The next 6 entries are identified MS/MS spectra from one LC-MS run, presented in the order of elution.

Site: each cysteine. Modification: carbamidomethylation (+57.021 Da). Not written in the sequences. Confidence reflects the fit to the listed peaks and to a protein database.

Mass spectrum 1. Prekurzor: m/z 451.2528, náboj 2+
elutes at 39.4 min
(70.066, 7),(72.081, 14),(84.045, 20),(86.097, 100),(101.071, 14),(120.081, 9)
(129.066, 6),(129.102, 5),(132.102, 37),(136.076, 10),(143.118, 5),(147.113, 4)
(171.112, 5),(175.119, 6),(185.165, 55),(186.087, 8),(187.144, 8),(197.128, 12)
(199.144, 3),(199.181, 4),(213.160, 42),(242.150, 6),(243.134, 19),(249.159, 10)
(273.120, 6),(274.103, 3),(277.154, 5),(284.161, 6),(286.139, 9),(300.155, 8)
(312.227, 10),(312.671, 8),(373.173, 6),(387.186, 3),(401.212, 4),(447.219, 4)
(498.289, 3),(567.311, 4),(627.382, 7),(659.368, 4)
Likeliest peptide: IVVADSGQL 0.98
Calculated mass: 900.4916 Da
Ion assignments:
* 132.10 = y1
* 213.16 = b2
* 312.23 = b3
* 498.29 = b5
* 242.15 = y2-18
* 243.13 = y2-17
* 300.16 = y3-17
* 387.19 = y4-17
* 567.31 = b6-18
* 185.17 = a2
* 143.12 = internal VA-28
* 171.11 = internal VA
* 186.09 = internal GQ
* 199.14 = internal VV
* 273.12 = internal SGQ
* 274.10 = internal ADS
* 286.14 = internal VAD
* 373.17 = internal VADS
* 72.08 = immonium V
* 84.05 = immonium Q-17
* 86.10 = immonium L/I
* 101.07 = immonium Q

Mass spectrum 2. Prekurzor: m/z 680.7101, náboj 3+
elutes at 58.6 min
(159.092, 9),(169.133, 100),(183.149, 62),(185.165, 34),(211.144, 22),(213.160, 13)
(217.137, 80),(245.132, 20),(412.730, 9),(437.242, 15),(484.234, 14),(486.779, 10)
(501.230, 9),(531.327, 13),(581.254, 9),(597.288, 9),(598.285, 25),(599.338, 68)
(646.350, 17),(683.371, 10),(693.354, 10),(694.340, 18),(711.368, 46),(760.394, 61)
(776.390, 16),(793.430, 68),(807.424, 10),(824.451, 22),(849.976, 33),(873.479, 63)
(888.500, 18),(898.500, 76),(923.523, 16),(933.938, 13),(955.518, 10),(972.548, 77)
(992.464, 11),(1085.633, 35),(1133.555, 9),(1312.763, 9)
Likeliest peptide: LMPLGTDNLIVINDEVRK 0.99
Calculated mass: 2039.1085 Da
Ion assignments:
* 531.33 = y4
* 646.35 = y5
* 760.39 = y6
* 873.48 = y7
* 437.24 = y7^2
* 972.55 = y8
* 486.78 = y8^2
* 1085.63 = y9
* 1312.76 = y11
* 793.43 = y14^2
* 849.98 = y15^2
* 898.50 = y16^2
* 599.34 = y16^3
* 245.13 = b2
* 955.52 = y8-17
* 217.14 = a2
* 183.15 = internal PL-28
* 185.17 = internal IV-28
* 211.14 = internal PL
* 213.16 = internal IV
* 598.29 = internal PLGTDN

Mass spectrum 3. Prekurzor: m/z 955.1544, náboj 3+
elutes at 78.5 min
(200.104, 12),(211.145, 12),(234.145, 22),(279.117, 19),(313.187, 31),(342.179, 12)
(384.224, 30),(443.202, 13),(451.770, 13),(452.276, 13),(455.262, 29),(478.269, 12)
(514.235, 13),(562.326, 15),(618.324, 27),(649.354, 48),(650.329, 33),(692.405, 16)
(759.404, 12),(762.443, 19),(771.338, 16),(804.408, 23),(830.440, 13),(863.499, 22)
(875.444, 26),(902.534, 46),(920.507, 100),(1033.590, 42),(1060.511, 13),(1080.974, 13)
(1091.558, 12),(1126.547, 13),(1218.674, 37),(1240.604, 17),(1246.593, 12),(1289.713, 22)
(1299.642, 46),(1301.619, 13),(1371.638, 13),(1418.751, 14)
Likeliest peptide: AIQAAYWAGQWAQEAGQLGTISNTLSK 0.99
Calculated mass: 2862.4301 Da
Ion assignments:
* 234.15 = y2
* 562.33 = y5
* 649.35 = y6
* 762.44 = y7
* 863.50 = y8
* 920.51 = y9
* 1033.59 = y10
* 1218.67 = y12
* 1289.71 = y13
* 1418.75 = y14
* 1240.60 = y23^2
* 313.19 = b3
* 384.22 = b4
* 455.26 = b5
* 618.32 = b6
* 804.41 = b7
* 875.44 = b8
* 1060.51 = b10
* 1246.59 = b11
* 1299.64 = b12-18
* 200.10 = internal QA
* 443.20 = internal WAGQ

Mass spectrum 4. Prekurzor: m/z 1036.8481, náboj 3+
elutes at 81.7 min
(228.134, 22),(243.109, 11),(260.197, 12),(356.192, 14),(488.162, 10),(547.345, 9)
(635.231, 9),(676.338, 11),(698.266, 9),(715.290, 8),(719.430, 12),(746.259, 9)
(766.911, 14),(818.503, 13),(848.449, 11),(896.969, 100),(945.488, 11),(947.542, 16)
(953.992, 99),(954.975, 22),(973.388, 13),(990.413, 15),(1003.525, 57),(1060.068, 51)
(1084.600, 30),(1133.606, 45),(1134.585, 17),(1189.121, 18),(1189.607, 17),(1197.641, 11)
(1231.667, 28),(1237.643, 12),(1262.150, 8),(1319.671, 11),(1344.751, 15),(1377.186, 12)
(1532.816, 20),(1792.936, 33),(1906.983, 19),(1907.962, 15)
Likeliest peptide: LNQDDEQFLVNPYGMLFHEVTASSLIK 0.99
Calculated mass: 3107.5274 Da
Ion assignments:
* 260.20 = y2
* 547.35 = y5
* 719.43 = y7
* 818.50 = y8
* 947.54 = y9
* 1084.60 = y10
* 1231.67 = y11
* 1344.75 = y12
* 1532.82 = y14
* 766.91 = y14^2
* 848.45 = y15^2
* 1792.94 = y16
* 896.97 = y16^2
* 1906.98 = y17
* 953.99 = y17^2
* 1003.53 = y18^2
* 1060.07 = y19^2
* 1133.61 = y20^2
* 1197.64 = y21^2
* 1262.15 = y22^2
* 1319.67 = y23^2
* 1377.19 = y24^2
* 228.13 = b2
* 356.19 = b3
* 715.29 = b6
* 990.41 = b8
* 1189.12 = y21-17^2
* 698.27 = b6-17
* 973.39 = b8-17
* 243.11 = internal NQ
* 488.16 = internal QDDE

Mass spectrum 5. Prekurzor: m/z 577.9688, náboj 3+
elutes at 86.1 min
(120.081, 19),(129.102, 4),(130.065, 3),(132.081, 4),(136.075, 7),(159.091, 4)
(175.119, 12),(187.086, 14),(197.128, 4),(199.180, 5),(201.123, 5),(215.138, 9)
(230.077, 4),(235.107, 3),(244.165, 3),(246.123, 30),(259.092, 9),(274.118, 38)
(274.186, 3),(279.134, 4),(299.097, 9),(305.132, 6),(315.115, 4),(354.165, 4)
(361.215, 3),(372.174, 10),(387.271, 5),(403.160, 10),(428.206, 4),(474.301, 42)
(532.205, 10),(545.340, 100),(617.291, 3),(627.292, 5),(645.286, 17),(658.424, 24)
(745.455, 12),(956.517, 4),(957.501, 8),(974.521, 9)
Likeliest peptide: SWEELIDNSLASLVR 0.99
Calculated mass: 1730.8839 Da
Ion assignments:
* 175.12 = y1
* 274.19 = y2
* 387.27 = y3
* 474.30 = y4
* 545.34 = y5
* 658.42 = y6
* 745.46 = y7
* 974.52 = y9
* 274.12 = b2
* 403.16 = b3
* 532.21 = b4
* 645.29 = b5
* 956.52 = y9-18
* 957.50 = y9-17
* 246.12 = a2
* 617.29 = a5
* 201.12 = internal SL
* 230.08 = internal DN
* 259.09 = internal EE
* 354.17 = internal EEL-18
* 372.17 = internal EEL
* 159.09 = immonium W

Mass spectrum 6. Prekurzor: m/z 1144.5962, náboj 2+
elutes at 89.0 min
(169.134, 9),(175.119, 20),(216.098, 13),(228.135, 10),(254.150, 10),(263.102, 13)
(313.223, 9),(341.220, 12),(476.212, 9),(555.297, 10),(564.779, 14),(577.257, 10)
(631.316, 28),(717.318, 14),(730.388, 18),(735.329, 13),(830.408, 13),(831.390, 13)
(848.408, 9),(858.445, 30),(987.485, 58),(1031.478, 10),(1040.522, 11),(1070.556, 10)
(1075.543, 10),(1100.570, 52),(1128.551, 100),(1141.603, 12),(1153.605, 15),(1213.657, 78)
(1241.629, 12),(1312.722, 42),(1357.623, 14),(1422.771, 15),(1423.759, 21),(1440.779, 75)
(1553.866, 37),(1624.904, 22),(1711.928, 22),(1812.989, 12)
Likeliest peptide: FDVNTSAIQVLIEQVNNLDR 0.99
Calculated mass: 2287.1808 Da
Ion assignments:
* 175.12 = y1
* 631.32 = y5
* 730.39 = y6
* 858.45 = y7
* 987.49 = y8
* 1100.57 = y9
* 1213.66 = y10
* 1312.72 = y11
* 1440.78 = y12
* 1553.87 = y13
* 1624.90 = y14
* 1711.93 = y15
* 1812.99 = y16
* 263.10 = b2
* 476.21 = b4
* 577.26 = b5
* 735.33 = b7
* 848.41 = b8
* 1075.54 = b10
* 1422.77 = y12-18
* 1423.76 = y12-17
* 717.32 = b7-18
* 830.41 = b8-18
* 831.39 = b8-17
* 216.10 = internal NT
* 228.14 = internal QV
* 341.22 = internal IQV

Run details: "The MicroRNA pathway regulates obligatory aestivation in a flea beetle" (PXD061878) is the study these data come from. The sample was taken from Psylliodes chrysocephalus. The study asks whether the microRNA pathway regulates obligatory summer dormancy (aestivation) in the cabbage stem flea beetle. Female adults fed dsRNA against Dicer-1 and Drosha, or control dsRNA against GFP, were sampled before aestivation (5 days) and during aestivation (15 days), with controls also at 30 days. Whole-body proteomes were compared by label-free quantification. Experimental condition: material: whole body, adult females (pool of 4). The peptides result from digestion with trypsin. Instrument: Q Exactive; fragmentation: HCD.